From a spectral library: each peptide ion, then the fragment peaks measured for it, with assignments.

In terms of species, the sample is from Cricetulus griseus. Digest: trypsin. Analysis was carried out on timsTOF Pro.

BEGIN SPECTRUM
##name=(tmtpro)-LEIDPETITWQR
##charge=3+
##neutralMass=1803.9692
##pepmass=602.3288
m/z: 136.077 | relInt: 13; m/z: 160.094 | relInt: 10; m/z: 170.062 | relInt: 8; m/z: 175.121 | relInt: 15 | annotation: y1; m/z: 187.141 | relInt: 22; m/z: 195.081 | relInt: 10
m/z: 199.107 | relInt: 17; m/z: 229.120 | relInt: 9; m/z: 231.102 | relInt: 12; m/z: 253.244 | relInt: 78; m/z: 257.251 | relInt: 76; m/z: 259.259 | relInt: 79
m/z: 261.270 | relInt: 87; m/z: 263.268 | relInt: 100; m/z: 265.283 | relInt: 74; m/z: 279.141 | relInt: 8; m/z: 283.227 | relInt: 16; m/z: 285.192 | relInt: 6
m/z: 286.164 | relInt: 9; m/z: 307.092 | relInt: 11; m/z: 315.144 | relInt: 25; m/z: 316.193 | relInt: 8; m/z: 317.107 | relInt: 63; m/z: 341.170 | relInt: 10
m/z: 365.222 | relInt: 6; m/z: 390.304 | relInt: 7 | annotation: a1; m/z: 418.301 | relInt: 18 | annotation: b1; m/z: 489.259 | relInt: 11 | annotation: y3; m/z: 519.341 | relInt: 10 | annotation: a2; m/z: 547.339 | relInt: 83 | annotation: b2
m/z: 590.305 | relInt: 43 | annotation: y4; m/z: 612.308 | relInt: 7; m/z: 660.427 | relInt: 7 | annotation: b3; m/z: 703.388 | relInt: 24 | annotation: y5; m/z: 711.363 | relInt: 10; m/z: 775.451 | relInt: 57 | annotation: b4
m/z: 804.436 | relInt: 43 | annotation: y6; m/z: 915.473 | relInt: 13 | annotation: y7-H2O; m/z: 933.481 | relInt: 13 | annotation: y7; m/z: 1030.535 | relInt: 13 | annotation: y8
END SPECTRUM
Reliability: secure